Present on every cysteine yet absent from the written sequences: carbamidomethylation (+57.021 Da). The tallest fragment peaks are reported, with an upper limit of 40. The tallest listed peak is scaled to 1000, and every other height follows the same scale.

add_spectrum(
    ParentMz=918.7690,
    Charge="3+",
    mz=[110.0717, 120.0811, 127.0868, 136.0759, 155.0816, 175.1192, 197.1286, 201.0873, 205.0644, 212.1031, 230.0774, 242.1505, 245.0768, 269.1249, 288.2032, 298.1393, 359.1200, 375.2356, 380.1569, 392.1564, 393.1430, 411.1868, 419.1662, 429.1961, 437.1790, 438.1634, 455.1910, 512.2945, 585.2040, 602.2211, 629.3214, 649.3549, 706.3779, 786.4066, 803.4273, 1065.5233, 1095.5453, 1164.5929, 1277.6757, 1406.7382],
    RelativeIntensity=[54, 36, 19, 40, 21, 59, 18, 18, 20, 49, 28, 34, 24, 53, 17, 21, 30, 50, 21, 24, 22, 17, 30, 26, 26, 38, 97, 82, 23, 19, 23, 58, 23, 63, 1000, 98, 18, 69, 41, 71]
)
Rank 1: [Acetyl]-SGPNGM[Oxidation]LYGGDEIGALVFDPGHHSLR [0.90]
Mods: acetylation on the N-terminus and oxidation on M6; Formula: C120H180N34O39S; Theoretical neutral mass: 2753.2868 Da; Precursor mass error: -0.6 ppm; Intensity explained: 89%; Bond coverage: 12 of 25; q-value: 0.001; Order not shown by the fragments: S1-G5, L7-A15, F18-D19
Annotation: 110.0717 -> imm. H | 120.0811 -> imm. F | 127.0868 -> GP-CO internal | 136.0759 -> imm. Y | 155.0816 -> GP internal | 175.1192 -> y1 | 205.0644 -> GM[Oxidation] internal | 212.1031 -> PN internal | 230.0774 -> GGD internal | 242.1505 -> IGA internal | 245.0768 -> DE internal | 269.1249 -> GPN internal | 288.2032 -> y2 | 359.1200 -> GGDE internal | 375.2356 -> y3 | 380.1569 -> b4-H2O | 393.1430 -> YGGD internal | 437.1790 -> b5-H2O | 438.1634 -> b5-NH3 | 455.1910 -> b5 | 512.2945 -> y4 | 585.2040 -> b6-NH3 | 602.2211 -> b6 | 649.3549 -> y5 | 706.3779 -> y6 | 786.4066 -> y7-NH3 | 803.4273 -> y7 | 1065.5233 -> y9 | 1164.5929 -> y10 | 1277.6757 -> y11

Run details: The study covers Spodoptera frugiperda and Trichoplusia ni. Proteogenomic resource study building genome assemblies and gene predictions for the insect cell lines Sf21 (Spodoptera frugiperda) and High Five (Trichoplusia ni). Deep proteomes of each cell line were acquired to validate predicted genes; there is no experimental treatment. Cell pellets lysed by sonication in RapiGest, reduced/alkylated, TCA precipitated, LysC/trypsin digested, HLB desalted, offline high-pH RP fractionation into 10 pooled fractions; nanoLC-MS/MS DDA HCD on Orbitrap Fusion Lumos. Recorded for this sample: strain: Sf21; material: cells; extract: tryptic peptides, high pH reversed-phase prefractionated; method: MaxQuant Andromeda peak list, HCD FTMS. The protease used was trypsin. Peaks come from MaxQuant's processed lists, in which most multiply charged fragments are given as 1+.